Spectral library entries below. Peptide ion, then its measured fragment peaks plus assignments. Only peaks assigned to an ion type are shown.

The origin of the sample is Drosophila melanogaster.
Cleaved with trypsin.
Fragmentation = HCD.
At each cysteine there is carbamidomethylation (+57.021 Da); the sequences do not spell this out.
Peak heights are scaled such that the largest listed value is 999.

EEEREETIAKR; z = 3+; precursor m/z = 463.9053
102.056=280 a1
175.120=360 y1
187.630=55 y3++
200.140=492 internal AK
231.099=104 a2
241.083=144 b2-H2O
244.172=68 y4++
286.153=29 internal ER
286.189=30 y2-NH3
294.696=86 y5++
303.215=151 y2
350.213=35 y6-H2O++
357.225=33 y3-NH3
370.126=36 b3-H2O
374.253=999 y3
415.194=31 internal EER
443.185=34 b7-H2O++
457.902=121 parent-H2O+++
470.311=27 y4-NH3
487.337=385 y4
501.791=38 y8++
526.229=135 b4-H2O
544.238=37 b4
557.306=35 y9-H2O++
566.312=184 y9++
588.386=233 y5
630.833=88 y10++
655.272=273 b5-H2O
673.282=30 b5
784.315=322 b6-H2O
802.327=81 b6
885.363=292 b7-H2O
903.374=73 b7
Probability: 99%

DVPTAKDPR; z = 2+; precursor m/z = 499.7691
155.082=10 internal TA-H2O
157.109=11 y1-H2O
158.093=15 y1-NH3
171.114=11 internal PT-CO
173.094=11 internal TA
175.120=147 y1
181.099=16 internal PT-H2O
187.109=182 a2
199.109=26 internal PT
200.141=16 internal AK
215.104=17 b2
252.136=15 internal PTA-H2O
254.162=10 y2-H2O
255.147=39 y2-NH3
270.146=16 internal PTA
272.173=999 y2
315.168=25 internal AKD
398.241=31 internal PTAK
416.217=11 internal TAKD
466.233=14 b5-H2O
497.285=15 y4-H2O
513.270=244 internal PTAKD
586.333=23 y5
612.337=26 b6
687.385=22 y6
709.353=19 b7-H2O
727.366=90 b7
784.435=94 y7
Probability: 99%

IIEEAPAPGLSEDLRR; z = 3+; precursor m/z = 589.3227
112.088=95 imm. R-NH3
158.093=105 y1-NH3
175.120=966 y1
199.181=999 a2
226.120=76 internal APG
227.176=339 b2
330.131=73 internal EEA
443.215=82 internal IEEA
444.305=139 y3
513.273=89 y9-NH3++
521.788=361 y9++
557.307=110 y10++
599.272=86 internal PGLSED
605.833=670 y11++
641.352=372 y12++
705.874=239 y13++
761.390=282 y14-H2O++
770.395=839 y14++
826.939=144 y15++
1025.544=126 y9-NH3
Probability: 99%